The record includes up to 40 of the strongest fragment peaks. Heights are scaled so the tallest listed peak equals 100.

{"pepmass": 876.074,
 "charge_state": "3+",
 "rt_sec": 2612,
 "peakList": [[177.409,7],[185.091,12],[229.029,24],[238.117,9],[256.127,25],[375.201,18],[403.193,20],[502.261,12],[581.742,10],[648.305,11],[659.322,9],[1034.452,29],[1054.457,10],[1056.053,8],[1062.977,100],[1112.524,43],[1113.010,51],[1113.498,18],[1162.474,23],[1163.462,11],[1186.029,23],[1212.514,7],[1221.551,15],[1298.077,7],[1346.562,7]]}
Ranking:
- SPAFVGPGRPGEQPSPC(cam)QEGSQGGSR, 0.90
Mods: carbamidomethylation on C17 | Molecular formula: C108H168N36O39S | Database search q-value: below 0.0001 | Species: Homo sapiens | Residues whose order the peaks leave open: S1-P2, P7-Q13, P14-S15, P16-E19, G20-R26
Annotated peaks: {"y7": 648.305, "y11": 1162.474, "y11 2+": 581.742, "y13": 1346.562, "y20 2+": 1034.452, "y21 2+": 1062.977, "y23 2+": 1186.029, "y24 2+": 1221.551, "b2": 185.091, "b3": 256.127, "b4": 403.193, "b5": 502.261, "y21-NH3 2+": 1054.457, "b3-H2O": 238.117, "a4": 375.201}

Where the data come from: Origin (species): Homo sapiens. The sample: material: frontal cortex; clinical group: Alzheimer's disease. Proteolysis was carried out with trypsin. Instrument: Orbitrap Eclipse, HCD.